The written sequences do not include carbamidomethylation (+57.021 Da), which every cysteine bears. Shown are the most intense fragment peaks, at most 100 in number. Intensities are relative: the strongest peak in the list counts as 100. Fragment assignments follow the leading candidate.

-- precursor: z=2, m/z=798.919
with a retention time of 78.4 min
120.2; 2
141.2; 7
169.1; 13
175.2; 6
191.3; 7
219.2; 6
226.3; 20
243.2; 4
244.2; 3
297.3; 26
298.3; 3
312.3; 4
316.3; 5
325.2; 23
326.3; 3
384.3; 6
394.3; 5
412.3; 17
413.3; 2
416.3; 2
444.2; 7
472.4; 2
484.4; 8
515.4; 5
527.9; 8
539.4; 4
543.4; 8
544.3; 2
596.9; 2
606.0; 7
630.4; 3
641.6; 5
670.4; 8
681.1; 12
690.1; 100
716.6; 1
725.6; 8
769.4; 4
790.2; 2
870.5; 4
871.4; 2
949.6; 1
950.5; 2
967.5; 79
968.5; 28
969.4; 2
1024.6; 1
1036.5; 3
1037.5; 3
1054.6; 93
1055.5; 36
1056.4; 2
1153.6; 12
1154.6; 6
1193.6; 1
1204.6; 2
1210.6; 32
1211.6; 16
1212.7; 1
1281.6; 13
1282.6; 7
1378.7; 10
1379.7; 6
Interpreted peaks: 175.2 is y1, 191.3 is a2, 219.2 is b2, 312.3 is y2, 316.3 is b3, 416.3 is a5, 444.2 is b5, 484.4 is y8^2, 515.4 is a6, 527.9 is y9^2, 539.4 is y4, 543.4 is b6, 544.3 is b6+i, 606.0 is y11^2, 630.4 is b7, 641.6 is y12^2, 670.4 is y5, 681.1 is y13-H2O^2, 690.1 is y13^2, 725.6 is y14^2, 769.4 is y6, 870.5 is y7, 871.4 is y7+i, 949.6 is y8-H2O, 950.5 is y8-NH3, 967.5 is y8, 968.5 is y8+i, 1036.5 is y9-H2O, 1054.6 is y9, 1055.5 is y9+i, 1153.6 is y10, 1193.6 is y11-NH3, 1210.6 is y11, 1211.6 is y11+i, 1281.6 is y12, 1282.6 is y12+i, 1378.7 is y13, 1379.7 is y13+i
Interpretation: FAPAGVSPTVMNLHR
Confidence: 0.99
Mods: none
Molecular formula: C71H113N21O19S
Monoisotopic mass: 1595.8242 Da
Bond coverage: 13 of 14
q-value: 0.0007
Stretches of unproven order: N12-L13

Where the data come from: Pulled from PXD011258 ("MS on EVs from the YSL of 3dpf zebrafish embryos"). The sample was taken from Danio rerio. The sample: material: extracellular vesicles. Proteins were proteolysed with trypsin. These are HCD spectra acquired on LTQ Orbitrap. The fragment scans are low resolution (about ±0.5 m/z).